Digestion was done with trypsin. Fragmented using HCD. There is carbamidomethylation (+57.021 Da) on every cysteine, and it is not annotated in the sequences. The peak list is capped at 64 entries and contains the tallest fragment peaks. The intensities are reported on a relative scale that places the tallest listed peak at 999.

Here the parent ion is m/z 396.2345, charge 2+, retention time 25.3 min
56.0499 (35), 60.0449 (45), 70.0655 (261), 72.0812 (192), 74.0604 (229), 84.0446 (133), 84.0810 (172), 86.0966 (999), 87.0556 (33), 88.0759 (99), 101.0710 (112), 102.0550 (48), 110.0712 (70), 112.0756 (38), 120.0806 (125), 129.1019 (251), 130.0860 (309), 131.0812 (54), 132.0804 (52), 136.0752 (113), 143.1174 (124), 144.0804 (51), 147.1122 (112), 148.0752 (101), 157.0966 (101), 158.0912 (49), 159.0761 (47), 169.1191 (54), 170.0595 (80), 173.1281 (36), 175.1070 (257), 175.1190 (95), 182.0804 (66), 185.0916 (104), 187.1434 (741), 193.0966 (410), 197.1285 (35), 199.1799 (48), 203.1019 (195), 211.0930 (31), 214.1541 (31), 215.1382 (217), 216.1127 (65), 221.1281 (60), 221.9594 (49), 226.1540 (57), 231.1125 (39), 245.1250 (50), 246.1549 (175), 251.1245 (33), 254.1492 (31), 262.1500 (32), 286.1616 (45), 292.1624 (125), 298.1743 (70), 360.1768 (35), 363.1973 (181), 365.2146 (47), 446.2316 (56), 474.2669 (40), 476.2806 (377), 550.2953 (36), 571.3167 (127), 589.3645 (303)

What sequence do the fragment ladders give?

Precursor: m/z 396.2345; charge: 2+; neutral mass: 790.454 Da.

y series (read from the C-terminus; start 19.018, water plus a proton):
y1 175.1190: +156.1012 = R
y2 262.1500: +87.0310 = S
y3 363.1973: +101.0473 = T
y4 476.2806: +113.0833 = L/I
y5 589.3645: +113.0839 = L/I
Spacing between the final y ion and MH+: 202.10 = tentatively A + M, or T + T, order unknown

That gives [202.10]LLTSR; these steps do not settle the rest. Any L could be I.

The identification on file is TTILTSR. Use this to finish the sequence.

202.10 = TT (calculated 202.095)
The whole peptide comes to 790.455 Da, against 790.454 measured.

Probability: 0.99
Marked peaks:
175.1190  y1+
262.1500  y2+
363.1973  y3+
476.2806  y4+
589.3645  y5+
203.1019  b2+
158.0912  y1-NH3+
245.1250  y2-NH3+
185.0916  b2-H2O+
298.1743  b3-H2O+
74.0604  a1+
175.1070  a2+
60.0449  imm S
86.0966  imm L/I